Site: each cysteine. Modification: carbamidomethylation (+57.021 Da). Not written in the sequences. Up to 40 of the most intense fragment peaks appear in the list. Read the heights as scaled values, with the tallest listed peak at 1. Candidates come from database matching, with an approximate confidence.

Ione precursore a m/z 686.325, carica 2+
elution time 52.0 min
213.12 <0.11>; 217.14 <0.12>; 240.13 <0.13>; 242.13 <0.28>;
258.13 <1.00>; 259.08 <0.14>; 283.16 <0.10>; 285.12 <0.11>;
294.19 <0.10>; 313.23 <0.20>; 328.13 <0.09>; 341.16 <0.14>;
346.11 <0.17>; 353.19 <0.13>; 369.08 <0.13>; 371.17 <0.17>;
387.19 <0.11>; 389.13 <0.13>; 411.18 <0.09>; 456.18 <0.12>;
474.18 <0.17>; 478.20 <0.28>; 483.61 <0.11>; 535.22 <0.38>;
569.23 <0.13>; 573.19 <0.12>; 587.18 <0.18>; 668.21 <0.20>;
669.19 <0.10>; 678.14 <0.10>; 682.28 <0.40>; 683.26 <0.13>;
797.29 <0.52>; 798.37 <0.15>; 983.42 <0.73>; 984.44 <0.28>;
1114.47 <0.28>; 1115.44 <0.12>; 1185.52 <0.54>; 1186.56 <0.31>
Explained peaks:
m/z 294.19: y_2 +FK
m/z 478.20: y_4 +PS
m/z 535.22: y_5 +G
m/z 682.28: y_6 +F
m/z 797.29: y_7 +D
m/z 983.42: y_8 +W
m/z 1114.47: y_9 +M
m/z 1185.52: y_10 +A
m/z 258.13: b_3 +SVA
m/z 389.13: b_4 +M
m/z 240.13: b_3-H2O
m/z 371.17: b_4-H2O
m/z 683.26: y_6 isotope
m/z 798.37: y_7 isotope
m/z 984.44: y_8 isotope
m/z 1115.44: y_9 isotope
m/z 1186.56: y_10 isotope
Proposed peptides:
#1 SVAMWDFGPSFK [high]
Modifications: none
Chemical formula: C65H90N14O17S
Monoisotopic mass: 1370.6329 Da
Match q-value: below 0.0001
Organism: Bacillus subtilis

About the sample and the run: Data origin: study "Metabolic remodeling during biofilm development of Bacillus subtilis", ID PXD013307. The sample was taken from Bacillus subtilis subsp. subtilis NCIB 3610 = ATCC 6051 = DSM 10. Sample details: strain: NCIB 3610; material: pellicle biofilm cells; time: 28 h. The peptides result from digestion with trypsin. The fragmentation method was HCD. Fragments were measured at unit resolution, so match them within 0.5 m/z.